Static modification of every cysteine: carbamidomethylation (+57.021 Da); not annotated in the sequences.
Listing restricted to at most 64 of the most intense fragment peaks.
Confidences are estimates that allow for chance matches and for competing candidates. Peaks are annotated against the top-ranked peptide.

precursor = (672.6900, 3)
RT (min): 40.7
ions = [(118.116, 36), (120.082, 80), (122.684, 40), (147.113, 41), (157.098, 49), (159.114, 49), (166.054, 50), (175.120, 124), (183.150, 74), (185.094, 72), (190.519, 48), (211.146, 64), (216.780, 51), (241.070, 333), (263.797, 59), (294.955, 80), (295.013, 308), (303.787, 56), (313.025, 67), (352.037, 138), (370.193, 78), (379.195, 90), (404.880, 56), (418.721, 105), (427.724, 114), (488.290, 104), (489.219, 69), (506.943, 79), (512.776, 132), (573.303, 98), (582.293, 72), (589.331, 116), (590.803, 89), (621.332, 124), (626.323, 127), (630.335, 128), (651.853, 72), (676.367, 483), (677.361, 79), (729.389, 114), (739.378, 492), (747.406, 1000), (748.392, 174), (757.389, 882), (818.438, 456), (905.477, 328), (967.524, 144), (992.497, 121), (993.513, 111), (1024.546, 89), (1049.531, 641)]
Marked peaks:
  175.120 y1 +R
  488.290 y4 +ALE
  589.331 y5 +T
  676.367 y6 +S
  747.406 y7 +A
  818.438 y8 +A
  905.477 y9 +S
  992.497 y10 +S
  1049.531 y11 +G
  630.335 y13^2 +PL
  573.303 b5
  757.389 b7 +PS
  379.195 b7^2
  427.724 b8^2 +P
  967.524 b9 +L
  1024.546 b10 +G
  512.776 b10^2
  729.389 y7-18
  621.332 y13-18^2
  739.378 b7-18
  370.193 b7-18^2
  418.721 b8-18^2
  590.803 b12-18^2
  626.323 b13-18^2
  157.098 SP-28 internal
  183.150 PL-28 internal
  185.094 SP internal
  211.146 PL internal
Possible peptides:
- (ac)-SRSLSPSPLGSSAASTALER | 0.99
Modified residues: acetylation on the N-terminus; Molecular formula: C83H142N26O32; Monoisotopic mass: 2015.0283 Da; Error: +9.8 ppm; Matched intensity: 75%; From protein: F-BAR domain only protein 1 (FCHO1, O14526); Residues whose order the peaks leave open: S1-S5, P6-S7, A17-E19

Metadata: The sample was prepared from Homo sapiens. Fragmentation method: HCD.